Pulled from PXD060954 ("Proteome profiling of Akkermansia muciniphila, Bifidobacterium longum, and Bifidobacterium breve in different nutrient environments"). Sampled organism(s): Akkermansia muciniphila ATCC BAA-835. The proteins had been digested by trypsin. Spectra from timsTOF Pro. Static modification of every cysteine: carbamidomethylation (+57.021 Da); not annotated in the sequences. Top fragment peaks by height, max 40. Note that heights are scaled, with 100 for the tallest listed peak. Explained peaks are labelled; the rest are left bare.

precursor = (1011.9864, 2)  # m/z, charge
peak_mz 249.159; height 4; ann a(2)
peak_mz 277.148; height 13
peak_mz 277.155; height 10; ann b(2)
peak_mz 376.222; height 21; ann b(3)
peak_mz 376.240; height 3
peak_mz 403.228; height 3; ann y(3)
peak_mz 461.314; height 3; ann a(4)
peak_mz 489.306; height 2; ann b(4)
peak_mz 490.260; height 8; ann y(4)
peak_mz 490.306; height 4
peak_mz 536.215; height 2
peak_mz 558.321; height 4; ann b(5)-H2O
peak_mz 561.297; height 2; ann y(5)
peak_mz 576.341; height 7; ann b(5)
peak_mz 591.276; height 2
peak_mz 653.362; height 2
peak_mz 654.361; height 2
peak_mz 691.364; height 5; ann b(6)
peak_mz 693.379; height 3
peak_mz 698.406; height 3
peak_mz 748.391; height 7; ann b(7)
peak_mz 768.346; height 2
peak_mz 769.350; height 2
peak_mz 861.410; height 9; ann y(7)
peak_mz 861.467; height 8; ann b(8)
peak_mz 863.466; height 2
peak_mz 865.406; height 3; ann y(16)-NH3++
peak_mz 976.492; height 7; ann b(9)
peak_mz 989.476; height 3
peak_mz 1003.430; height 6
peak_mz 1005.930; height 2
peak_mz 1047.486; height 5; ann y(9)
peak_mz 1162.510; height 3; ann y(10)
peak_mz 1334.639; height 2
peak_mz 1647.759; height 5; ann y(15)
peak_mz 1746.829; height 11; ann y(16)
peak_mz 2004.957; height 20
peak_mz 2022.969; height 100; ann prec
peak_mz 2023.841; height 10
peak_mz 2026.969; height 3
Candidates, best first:
1. IYVLSDGIDGENWASVER [high]
Mods: none | Formula: C89H135N23O31 | Precursor error: -5.5 ppm | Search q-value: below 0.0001 | Protein: Glycosyl transferase family 8 (Amuc_0753, B2UQ54) | Protein positions: 43-60 | Order taken from the database: I1-Y2, G10-E11, N12-W13, V16-R18